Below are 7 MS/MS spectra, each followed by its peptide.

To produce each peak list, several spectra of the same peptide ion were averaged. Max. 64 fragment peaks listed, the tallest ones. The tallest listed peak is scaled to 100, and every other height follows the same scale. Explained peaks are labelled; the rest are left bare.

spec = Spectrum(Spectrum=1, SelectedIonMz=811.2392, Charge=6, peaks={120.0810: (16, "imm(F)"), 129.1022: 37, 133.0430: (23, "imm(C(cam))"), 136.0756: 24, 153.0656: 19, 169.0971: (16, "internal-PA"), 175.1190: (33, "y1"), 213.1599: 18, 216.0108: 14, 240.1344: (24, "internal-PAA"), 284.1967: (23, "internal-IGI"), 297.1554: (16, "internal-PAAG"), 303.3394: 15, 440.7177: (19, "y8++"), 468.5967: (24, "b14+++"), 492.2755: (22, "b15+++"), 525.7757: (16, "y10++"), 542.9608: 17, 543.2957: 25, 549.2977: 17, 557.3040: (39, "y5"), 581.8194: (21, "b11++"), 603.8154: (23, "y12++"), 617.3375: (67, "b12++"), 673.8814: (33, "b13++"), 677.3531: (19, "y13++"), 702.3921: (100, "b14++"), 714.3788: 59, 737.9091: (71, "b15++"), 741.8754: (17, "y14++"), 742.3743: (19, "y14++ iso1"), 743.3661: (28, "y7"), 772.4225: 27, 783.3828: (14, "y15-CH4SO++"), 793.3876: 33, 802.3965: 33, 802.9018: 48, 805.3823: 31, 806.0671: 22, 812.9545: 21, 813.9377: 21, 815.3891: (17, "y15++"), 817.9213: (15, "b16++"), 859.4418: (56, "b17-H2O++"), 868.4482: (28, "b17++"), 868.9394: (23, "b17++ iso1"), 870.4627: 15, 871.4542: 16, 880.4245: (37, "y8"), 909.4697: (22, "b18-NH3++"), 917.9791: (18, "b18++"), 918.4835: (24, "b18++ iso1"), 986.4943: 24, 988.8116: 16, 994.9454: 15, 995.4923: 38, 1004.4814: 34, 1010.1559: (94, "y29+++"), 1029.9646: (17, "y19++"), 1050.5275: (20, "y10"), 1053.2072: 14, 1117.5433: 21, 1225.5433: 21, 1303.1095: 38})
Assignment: KLNNQGHSIGIALGAC(+57.02)TVPAAGKPSFTLADNEM(+15.99)EFGVGIHGEPGIDR
Reliability: 90%

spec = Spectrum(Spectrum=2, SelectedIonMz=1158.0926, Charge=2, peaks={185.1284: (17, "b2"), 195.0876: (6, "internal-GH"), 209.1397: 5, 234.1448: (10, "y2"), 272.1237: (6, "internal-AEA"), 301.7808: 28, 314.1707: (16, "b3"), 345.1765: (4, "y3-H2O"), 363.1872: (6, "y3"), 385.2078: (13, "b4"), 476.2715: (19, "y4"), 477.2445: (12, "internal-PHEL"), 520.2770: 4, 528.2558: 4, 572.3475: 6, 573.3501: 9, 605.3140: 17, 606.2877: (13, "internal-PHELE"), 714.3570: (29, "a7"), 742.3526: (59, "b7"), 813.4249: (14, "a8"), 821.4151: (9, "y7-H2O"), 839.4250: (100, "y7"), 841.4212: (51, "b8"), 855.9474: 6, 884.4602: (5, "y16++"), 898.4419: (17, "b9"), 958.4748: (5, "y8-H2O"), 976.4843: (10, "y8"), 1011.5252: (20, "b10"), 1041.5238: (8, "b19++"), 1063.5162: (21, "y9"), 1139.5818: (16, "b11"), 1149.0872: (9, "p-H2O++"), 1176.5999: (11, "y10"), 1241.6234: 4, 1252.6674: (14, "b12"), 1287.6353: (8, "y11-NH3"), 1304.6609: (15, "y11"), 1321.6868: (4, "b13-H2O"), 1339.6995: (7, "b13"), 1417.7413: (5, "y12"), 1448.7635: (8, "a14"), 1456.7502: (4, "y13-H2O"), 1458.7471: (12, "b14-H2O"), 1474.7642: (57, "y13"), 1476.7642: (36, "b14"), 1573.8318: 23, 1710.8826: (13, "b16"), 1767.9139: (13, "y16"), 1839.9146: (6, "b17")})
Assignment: LAEAYGHVGIQISHPHELESK
Reliability: 99%

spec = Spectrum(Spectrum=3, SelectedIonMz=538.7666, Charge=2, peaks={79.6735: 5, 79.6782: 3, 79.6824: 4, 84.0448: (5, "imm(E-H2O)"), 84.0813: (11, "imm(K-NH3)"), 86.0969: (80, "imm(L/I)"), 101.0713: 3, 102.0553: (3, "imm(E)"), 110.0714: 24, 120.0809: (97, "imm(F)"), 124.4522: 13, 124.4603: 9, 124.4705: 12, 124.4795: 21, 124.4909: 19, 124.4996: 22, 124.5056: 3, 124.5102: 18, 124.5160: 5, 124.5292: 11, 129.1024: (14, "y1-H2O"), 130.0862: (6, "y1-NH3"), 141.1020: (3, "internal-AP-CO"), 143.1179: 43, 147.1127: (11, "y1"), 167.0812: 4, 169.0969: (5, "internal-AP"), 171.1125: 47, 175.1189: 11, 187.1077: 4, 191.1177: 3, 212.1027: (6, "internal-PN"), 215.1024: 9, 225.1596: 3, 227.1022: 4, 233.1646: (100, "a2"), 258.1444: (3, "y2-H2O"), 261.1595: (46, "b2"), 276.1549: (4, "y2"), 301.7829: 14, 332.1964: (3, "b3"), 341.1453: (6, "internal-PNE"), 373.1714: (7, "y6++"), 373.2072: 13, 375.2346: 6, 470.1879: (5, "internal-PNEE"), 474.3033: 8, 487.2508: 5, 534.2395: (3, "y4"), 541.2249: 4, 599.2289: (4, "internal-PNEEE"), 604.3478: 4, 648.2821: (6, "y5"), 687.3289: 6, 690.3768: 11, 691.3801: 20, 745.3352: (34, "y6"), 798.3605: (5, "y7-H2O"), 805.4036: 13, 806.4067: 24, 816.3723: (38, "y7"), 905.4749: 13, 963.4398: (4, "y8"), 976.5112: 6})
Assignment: LFAPNEEEK
Reliability: 99%

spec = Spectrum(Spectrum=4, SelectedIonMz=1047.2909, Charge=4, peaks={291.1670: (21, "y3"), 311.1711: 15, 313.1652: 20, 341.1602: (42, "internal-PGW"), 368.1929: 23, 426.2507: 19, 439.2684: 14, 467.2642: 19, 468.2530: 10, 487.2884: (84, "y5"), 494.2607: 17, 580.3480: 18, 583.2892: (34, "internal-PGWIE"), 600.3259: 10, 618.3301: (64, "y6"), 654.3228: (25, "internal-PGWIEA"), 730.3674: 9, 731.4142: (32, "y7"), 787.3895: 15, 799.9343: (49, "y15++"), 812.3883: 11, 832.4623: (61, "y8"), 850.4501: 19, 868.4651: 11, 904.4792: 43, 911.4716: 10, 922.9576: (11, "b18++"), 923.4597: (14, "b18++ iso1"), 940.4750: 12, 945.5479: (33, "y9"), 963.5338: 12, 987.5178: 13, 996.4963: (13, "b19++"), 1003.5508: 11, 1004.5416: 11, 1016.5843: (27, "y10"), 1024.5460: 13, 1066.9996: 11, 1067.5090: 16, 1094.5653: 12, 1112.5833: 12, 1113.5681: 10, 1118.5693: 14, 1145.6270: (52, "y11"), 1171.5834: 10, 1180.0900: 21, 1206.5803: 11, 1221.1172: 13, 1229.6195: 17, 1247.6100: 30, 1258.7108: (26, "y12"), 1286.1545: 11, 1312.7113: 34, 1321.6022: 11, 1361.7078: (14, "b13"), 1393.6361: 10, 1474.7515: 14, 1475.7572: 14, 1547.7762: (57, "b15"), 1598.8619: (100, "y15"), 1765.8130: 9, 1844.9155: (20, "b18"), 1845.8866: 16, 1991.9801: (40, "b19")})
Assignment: LIDGTVFDSSVARGEPAEFP(+15.99)VN(+0.98)GVIPGWIEALTLMPVGSK
Reliability: 85%

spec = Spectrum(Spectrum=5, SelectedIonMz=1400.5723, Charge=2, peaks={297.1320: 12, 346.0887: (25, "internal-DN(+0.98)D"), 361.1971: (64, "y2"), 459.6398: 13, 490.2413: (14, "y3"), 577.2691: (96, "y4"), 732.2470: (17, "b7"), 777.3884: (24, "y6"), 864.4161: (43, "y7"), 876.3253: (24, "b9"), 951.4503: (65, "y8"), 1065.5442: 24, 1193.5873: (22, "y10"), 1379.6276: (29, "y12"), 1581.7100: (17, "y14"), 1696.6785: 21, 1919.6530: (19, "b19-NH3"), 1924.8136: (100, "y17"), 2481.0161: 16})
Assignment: LADN(+0.98)DSDGSPMDSDGEELSSSISEWR
Reliability: 90%

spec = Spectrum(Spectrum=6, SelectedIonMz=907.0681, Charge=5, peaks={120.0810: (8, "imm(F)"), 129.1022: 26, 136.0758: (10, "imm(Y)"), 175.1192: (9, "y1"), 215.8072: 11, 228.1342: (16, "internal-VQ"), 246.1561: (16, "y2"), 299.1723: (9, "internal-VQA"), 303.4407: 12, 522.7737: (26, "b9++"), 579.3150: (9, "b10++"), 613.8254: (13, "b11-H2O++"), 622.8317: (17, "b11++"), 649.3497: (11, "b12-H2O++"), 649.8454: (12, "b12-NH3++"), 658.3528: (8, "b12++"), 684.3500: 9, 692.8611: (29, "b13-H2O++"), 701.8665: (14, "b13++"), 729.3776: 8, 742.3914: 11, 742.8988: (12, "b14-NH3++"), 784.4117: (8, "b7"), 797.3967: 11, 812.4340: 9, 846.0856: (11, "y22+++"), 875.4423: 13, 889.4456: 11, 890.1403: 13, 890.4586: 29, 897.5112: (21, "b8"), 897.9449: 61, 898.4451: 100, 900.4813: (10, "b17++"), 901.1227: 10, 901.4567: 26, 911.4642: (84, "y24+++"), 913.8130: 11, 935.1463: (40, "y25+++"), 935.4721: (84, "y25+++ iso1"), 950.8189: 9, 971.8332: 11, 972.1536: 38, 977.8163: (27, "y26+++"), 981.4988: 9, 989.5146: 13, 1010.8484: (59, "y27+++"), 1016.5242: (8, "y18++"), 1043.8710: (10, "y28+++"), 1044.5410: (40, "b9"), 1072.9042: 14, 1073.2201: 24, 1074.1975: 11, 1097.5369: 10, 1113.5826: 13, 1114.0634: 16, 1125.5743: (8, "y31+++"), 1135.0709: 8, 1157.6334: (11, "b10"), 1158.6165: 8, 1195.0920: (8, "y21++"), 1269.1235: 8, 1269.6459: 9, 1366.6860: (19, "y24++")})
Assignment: KILQDEGLM(+15.99)ISASVVQAPVFYGHAQM(+15.99)VNFEALRPLAAEEAR
Reliability: 90%

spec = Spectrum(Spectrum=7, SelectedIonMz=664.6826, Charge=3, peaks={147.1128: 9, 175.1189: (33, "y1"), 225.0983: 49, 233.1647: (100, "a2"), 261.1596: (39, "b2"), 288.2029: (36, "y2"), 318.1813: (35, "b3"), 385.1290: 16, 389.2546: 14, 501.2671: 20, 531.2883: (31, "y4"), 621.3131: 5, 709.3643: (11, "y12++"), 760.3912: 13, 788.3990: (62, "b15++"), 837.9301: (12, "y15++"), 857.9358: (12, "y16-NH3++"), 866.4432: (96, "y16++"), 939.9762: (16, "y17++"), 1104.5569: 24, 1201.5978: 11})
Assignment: LFGVGTGMGLRKEDNELR
Reliability: 90%

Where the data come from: The origin of the sample is Escherichia coli. The experiment used HCD for fragmentation.